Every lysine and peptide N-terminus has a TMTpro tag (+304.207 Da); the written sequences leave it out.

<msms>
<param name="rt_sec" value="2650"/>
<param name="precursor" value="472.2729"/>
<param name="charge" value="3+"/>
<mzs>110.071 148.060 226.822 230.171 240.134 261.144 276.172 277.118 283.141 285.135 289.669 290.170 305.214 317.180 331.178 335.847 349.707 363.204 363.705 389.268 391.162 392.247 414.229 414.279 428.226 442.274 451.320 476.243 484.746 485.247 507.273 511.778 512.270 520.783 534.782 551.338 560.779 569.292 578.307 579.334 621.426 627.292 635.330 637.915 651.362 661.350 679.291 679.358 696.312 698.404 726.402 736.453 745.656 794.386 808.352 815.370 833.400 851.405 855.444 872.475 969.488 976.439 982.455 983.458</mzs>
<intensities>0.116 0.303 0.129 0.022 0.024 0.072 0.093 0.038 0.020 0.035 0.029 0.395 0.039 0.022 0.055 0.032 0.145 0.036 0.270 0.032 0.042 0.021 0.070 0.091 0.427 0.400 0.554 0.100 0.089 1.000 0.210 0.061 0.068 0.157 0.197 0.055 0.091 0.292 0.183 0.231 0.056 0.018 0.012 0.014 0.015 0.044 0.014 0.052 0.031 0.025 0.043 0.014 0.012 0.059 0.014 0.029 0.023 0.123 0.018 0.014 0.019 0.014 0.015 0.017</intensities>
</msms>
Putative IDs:
1. SDATDGIK 99%
Modifications: only the fixed ones | Calculated mass: 1413.7961 Da | Share of listed intensity explained: 20% | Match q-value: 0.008 | Source protein: DNA topoisomerase 1 (topA, Q6MP96) | Measured neutral mass: 1413.797 Da
Annotation: 305.214 is whole tag, 392.247 is b1, 451.320 is y1, 507.273 is b2, 578.307 is b3, 621.426 is y3, 651.362 is a4, 661.350 is b4-H2O, 679.358 is b4, 736.453 is y4, 794.386 is b5, 833.400 is b6-H2O, 851.405 is b6

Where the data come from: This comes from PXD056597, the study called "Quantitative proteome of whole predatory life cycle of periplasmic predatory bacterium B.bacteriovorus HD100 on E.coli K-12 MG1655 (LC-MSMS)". The sample derives from Bdellovibrio bacteriovorus HD100. Sample conditions: strain: HD100 and K-12 MG1655; material: cell pellet; genotype: wild type; medium: Ca/HEPES buffer. Proteins were digested with trypsin. MS used: Orbitrap Fusion Lumos.